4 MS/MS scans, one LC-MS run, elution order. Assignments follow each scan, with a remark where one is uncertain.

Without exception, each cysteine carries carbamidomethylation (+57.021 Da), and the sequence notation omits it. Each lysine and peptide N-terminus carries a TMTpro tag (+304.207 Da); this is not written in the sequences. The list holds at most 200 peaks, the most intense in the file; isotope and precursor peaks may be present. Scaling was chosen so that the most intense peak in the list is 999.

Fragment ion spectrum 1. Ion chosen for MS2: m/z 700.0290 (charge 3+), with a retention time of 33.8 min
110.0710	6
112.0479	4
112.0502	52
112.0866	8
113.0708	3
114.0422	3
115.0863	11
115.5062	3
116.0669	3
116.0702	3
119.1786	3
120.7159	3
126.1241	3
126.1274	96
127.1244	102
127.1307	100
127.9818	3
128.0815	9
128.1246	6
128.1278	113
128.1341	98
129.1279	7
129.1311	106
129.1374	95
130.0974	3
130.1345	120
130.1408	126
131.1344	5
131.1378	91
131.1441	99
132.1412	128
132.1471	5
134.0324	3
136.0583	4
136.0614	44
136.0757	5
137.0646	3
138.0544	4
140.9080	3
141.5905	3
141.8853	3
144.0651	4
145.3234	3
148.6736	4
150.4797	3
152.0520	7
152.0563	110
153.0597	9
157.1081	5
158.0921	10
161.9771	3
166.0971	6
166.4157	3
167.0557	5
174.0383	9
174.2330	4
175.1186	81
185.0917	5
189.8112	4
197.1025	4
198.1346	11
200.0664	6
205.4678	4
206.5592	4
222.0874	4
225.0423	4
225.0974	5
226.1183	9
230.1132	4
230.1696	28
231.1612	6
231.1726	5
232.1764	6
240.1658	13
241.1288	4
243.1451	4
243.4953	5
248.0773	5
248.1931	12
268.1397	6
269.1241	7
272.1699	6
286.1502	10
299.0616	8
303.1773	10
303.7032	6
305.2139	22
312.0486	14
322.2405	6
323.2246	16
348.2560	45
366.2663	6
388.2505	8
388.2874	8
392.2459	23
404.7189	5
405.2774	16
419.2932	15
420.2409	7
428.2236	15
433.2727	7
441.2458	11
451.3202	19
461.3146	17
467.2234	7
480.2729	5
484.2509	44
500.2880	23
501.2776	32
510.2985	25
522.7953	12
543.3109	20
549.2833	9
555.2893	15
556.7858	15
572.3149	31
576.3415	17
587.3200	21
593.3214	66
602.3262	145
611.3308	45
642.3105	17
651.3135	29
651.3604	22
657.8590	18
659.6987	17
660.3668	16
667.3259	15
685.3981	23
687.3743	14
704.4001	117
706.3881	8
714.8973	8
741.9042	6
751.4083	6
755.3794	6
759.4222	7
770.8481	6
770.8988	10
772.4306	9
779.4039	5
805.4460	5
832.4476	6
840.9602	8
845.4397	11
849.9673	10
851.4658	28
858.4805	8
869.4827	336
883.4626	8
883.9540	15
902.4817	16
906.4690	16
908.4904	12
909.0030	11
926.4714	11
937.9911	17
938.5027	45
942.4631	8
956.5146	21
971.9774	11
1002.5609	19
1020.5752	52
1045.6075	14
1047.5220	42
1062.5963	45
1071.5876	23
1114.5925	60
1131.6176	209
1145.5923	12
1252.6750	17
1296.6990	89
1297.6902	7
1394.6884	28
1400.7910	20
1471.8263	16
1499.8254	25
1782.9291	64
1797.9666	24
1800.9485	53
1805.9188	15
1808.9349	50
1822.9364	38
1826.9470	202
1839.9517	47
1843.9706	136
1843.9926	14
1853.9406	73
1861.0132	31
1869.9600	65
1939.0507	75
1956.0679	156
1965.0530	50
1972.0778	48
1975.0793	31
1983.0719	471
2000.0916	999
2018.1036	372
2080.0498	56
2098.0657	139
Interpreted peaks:
112.0866	R-NH3 immonium
126.1241	reporter
126.1274	reporter
127.1244	reporter
127.1307	reporter
128.1246	reporter
128.1278	reporter
128.1341	reporter
129.1279	reporter
129.1311	reporter
129.1374	reporter
130.1345	reporter
130.1408	reporter
131.1344	reporter
131.1378	reporter
131.1441	reporter
132.1412	reporter
132.1471	reporter
157.1081	y1-H2O+
158.0921	y1-NH3+
175.1186	y1+
231.1612	b1++
286.1502	y2-NH3+
303.1773	y2+
305.2139	whole tag
461.3146	b1+
484.2509	y4-NH3+
501.2776	y4+
522.7953	b6-H2O++
555.2893	y5-NH3+
572.3149	y5+
685.3981	y6+
687.3743	b3-NH3+
704.4001	b3+
714.8973	b10-H3PO4++
772.4306	y7+
805.4460	b4+
851.4658	y8-H2O+
869.4827	y8+
938.5027	y9-H3PO4+
1062.5963	b6+
1131.6176	b7-H3PO4+
1296.6990	y12-H3PO4+
1394.6884	y12+
1499.8254	b11-H3PO4+
2098.0657	precursor+
Top hit: RQDTTRS(+79.97)PSLAPTQR
Posterior probability: 0.45
Alternatives: RQDT(+79.97)TRSPSLAPTQR (confidence 0.30); RQDTT(+79.97)RSPSLAPTQR (confidence 0.20)
Organism: Mus musculus | Precursor neutral mass: 2097.065 Da

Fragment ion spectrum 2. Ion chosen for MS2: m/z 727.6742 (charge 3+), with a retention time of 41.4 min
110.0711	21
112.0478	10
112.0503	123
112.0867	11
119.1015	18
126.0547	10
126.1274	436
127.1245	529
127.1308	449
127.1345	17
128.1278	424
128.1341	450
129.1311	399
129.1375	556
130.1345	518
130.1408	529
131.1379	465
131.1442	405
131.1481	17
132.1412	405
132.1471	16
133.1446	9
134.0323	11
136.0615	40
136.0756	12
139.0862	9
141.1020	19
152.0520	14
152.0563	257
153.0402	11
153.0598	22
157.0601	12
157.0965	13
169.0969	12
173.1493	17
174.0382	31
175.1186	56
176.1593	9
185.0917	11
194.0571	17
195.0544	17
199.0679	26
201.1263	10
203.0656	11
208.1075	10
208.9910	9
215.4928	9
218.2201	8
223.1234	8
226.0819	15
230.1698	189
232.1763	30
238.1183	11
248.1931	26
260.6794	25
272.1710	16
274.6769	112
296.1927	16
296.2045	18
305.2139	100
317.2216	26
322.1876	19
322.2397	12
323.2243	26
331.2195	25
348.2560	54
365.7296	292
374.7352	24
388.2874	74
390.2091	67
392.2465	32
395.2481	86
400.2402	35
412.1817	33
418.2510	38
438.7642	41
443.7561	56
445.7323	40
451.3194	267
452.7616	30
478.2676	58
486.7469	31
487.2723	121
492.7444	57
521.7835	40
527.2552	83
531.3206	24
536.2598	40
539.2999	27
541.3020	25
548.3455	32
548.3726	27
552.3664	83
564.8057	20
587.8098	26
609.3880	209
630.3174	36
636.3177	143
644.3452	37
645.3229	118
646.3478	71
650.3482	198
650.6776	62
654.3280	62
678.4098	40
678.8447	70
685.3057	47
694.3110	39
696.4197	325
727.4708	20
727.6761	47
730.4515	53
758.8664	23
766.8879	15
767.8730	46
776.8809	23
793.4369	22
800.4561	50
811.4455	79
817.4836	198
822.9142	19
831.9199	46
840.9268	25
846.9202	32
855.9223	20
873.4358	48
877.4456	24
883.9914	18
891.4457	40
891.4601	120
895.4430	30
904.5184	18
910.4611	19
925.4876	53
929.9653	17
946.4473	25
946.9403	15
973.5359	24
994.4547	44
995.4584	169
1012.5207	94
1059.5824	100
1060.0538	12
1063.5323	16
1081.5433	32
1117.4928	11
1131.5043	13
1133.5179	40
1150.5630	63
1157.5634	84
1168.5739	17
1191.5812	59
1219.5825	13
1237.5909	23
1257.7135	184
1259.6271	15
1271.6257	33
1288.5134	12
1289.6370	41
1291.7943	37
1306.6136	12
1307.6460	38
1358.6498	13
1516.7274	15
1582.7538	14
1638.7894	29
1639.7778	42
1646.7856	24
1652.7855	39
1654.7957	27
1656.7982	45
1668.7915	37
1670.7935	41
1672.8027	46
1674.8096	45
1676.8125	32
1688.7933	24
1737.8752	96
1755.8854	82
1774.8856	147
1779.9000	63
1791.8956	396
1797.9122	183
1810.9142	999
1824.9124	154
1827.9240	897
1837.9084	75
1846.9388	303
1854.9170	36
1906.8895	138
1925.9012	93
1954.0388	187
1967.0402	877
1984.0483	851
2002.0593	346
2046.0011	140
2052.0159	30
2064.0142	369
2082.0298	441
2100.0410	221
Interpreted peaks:
112.0867	R-NH3 immonium
126.1274	reporter
127.1245	reporter
127.1308	reporter
127.1345	reporter
128.1278	reporter
128.1341	reporter
129.1311	reporter
129.1375	reporter
130.1345	reporter
130.1408	reporter
131.1379	reporter
131.1442	reporter
131.1481	reporter
132.1412	reporter
132.1471	reporter
133.1446	reporter
274.6769	b2++
296.1927	y3-H2O++
305.2139	whole tag
331.2195	b3++
365.7296	b4-H3PO4++
392.2465	b1+
451.3194	y1+
492.7444	b6-H3PO4++
531.3206	b2-NH3+
536.2598	b7-H3PO4++
548.3455	b2+
552.3664	y2+
609.3880	y3+
678.4098	y4-H2O+
694.3110	b10-H3PO4++
696.4197	y4+
727.6761	precursor+++
730.4515	b4-H3PO4+
793.4369	y5-H2O+
811.4455	y5+
817.4836	b5-H3PO4+
925.4876	y6+
1012.5207	y7+
1081.5433	y8-H2O+
1168.5739	y9-H3PO4+
Top hit: SRLS(+79.97)SS(+79.97)SSNDSGTK
Posterior probability: 0.80
Alternatives: SRLS(+79.97)SSS(+79.97)SNDSGTK (confidence 0.05); SRLS(+79.97)S(+79.97)SSSNDSGTK (confidence 0.05)
Organism: Mus musculus | Precursor neutral mass: 2180.001 Da

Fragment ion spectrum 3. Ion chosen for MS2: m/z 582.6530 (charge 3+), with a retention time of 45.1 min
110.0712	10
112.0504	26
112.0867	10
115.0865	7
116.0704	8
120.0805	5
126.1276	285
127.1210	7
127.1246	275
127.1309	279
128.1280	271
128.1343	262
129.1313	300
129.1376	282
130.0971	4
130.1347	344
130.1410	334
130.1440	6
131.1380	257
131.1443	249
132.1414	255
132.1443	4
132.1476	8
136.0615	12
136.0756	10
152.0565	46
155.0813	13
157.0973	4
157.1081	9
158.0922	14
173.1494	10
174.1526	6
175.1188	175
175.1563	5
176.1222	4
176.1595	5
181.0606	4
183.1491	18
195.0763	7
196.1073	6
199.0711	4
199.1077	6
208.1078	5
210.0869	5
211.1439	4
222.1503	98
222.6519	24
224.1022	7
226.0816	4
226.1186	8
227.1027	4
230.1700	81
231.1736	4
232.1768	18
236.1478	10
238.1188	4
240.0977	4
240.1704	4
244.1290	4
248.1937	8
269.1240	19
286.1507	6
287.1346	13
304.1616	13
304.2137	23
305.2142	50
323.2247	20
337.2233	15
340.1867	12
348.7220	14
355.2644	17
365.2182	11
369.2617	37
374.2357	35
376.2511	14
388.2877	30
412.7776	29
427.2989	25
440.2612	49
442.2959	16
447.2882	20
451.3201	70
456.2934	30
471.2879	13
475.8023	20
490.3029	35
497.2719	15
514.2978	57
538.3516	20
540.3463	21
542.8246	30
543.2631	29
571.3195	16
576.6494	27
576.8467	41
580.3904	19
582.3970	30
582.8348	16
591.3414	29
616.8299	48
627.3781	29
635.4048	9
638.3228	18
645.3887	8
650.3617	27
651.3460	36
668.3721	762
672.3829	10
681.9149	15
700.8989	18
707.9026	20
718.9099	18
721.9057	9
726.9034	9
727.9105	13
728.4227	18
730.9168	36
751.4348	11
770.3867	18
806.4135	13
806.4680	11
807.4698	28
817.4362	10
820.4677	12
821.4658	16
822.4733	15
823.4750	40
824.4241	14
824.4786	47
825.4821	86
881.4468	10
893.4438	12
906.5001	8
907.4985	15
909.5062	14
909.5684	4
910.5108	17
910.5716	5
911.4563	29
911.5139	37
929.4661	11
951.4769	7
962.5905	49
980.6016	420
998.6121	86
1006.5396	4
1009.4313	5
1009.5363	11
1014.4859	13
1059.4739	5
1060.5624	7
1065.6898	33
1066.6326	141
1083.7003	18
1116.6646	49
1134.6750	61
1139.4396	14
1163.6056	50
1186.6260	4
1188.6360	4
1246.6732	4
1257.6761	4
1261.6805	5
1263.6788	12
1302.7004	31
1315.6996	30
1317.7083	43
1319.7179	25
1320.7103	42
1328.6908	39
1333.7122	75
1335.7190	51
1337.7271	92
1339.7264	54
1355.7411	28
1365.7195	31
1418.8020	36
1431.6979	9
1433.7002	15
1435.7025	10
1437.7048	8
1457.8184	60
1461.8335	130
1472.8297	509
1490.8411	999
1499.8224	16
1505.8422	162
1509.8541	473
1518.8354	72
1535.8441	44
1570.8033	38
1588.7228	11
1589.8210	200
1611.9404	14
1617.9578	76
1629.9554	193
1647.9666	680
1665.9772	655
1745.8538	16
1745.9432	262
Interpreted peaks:
112.0867	R-NH3 immonium
126.1276	reporter
127.1210	reporter
127.1246	reporter
127.1309	reporter
128.1280	reporter
128.1343	reporter
129.1313	reporter
129.1376	reporter
130.1347	reporter
130.1410	reporter
130.1440	reporter
131.1380	reporter
131.1443	reporter
132.1414	reporter
132.1443	reporter
132.1476	reporter
157.1081	y1-H2O+
158.0922	y1-NH3+
175.1188	y1+
176.1222	y1+ 13C
286.1507	y2-H2O+
287.1346	y2-NH3+
304.1616	y2+
305.2142	whole tag
340.1867	PIE internal
365.2182	PGPI internal
369.2617	b1++
412.7776	b2++
447.2882	b3-H2O++
456.2934	b3++
497.2719	y4-NH3+
514.2978	y4+
571.3195	y5+
576.6494	precursor-H2O+++
616.8299	b6++
650.3617	y6-H2O+
651.3460	y6-NH3+
668.3721	y6+
824.4241	y8-H3PO4+
911.4563	y9-H3PO4+
980.6016	b4-H3PO4+
1009.4313	y9+
1060.5624	b4-H2O+
1134.6750	b6-H3PO4+
1745.9432	precursor+
Top hit: KSSS(+79.97)PGPIER
Posterior probability: 0.85
Alternatives: KSS(+79.97)SPGPIER (confidence 0.10)
Calculated monoisotopic mass: 1744.9370 Da | Error: +0.1 ppm | Share of listed intensity explained: 44% | Organism: Mus musculus | Precursor neutral mass: 1744.937 Da

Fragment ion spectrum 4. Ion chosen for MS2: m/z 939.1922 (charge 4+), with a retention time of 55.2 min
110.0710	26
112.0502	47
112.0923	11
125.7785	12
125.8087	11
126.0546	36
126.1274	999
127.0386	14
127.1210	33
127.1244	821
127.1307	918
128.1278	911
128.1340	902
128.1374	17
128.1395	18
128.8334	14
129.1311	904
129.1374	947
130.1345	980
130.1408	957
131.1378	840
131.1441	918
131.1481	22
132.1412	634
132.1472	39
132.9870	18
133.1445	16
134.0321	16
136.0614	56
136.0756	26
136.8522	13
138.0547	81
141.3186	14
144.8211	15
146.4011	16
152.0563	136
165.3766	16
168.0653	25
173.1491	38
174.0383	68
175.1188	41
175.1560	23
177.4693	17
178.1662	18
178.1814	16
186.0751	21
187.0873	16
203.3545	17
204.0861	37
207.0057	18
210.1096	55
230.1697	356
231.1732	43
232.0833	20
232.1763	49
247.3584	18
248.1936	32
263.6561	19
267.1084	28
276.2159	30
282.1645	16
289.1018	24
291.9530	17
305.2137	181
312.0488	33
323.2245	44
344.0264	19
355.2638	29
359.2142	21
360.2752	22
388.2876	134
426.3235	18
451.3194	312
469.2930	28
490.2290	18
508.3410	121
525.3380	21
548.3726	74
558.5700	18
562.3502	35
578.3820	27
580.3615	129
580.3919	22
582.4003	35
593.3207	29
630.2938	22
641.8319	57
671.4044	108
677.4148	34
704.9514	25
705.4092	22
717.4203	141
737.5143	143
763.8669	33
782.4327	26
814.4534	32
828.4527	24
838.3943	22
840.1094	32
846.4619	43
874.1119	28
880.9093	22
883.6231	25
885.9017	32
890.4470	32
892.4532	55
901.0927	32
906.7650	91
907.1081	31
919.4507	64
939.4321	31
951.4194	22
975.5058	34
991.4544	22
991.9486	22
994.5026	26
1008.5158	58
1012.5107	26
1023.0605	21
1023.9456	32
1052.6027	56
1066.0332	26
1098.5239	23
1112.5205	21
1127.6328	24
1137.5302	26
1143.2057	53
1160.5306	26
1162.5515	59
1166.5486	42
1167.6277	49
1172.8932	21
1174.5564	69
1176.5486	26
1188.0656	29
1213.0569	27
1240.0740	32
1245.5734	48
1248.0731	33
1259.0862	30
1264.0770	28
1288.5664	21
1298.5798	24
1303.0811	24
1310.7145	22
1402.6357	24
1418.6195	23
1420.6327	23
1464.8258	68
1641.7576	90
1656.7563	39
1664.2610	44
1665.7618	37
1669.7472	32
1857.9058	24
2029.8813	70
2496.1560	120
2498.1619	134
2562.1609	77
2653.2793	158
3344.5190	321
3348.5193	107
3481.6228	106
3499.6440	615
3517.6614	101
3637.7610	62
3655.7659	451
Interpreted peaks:
110.0710	H immonium
126.1274	reporter
127.1210	reporter
127.1244	reporter
127.1307	reporter
128.1278	reporter
128.1340	reporter
128.1374	reporter
128.1395	reporter
129.1311	reporter
129.1374	reporter
130.1345	reporter
130.1408	reporter
131.1378	reporter
131.1441	reporter
131.1481	reporter
132.1412	reporter
132.1472	reporter
133.1445	reporter
136.0756	Y immonium
305.2137	whole tag
359.2142	y3++
451.3194	y1+
469.2930	b3-H3PO4++
562.3502	y2-H2O+
580.3615	y2+
641.8319	b6-H3PO4++
717.4203	y3+
737.5143	b1+
763.8669	b8-H3PO4++
814.4534	y8++
828.4527	y4-H2O+
846.4619	y4+
885.9017	b10-H3PO4++
975.5058	y5+
1052.6027	b4-H3PO4+
1167.6277	b5-H3PO4+
1464.8258	y7+
1641.7576	b9-H3PO4+
Top hit: KMS(+79.97)DDDEDDEEEYGKEEHEK
Posterior probability: 0.99
Calculated monoisotopic mass: 3752.7395 Da | Error: +0.1 ppm | Share of listed intensity explained: 66% | Organism: Mus musculus | Precursor neutral mass: 3752.740 Da

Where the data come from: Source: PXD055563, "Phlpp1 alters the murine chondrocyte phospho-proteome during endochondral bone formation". Species: Mus musculus. Sample conditions: material: chondrocytes; extract: phosphopeptide enriched (Fe-NTA); fraction: 02. For digestion, trypsin was used. The spectra were recorded on Orbitrap Fusion Lumos.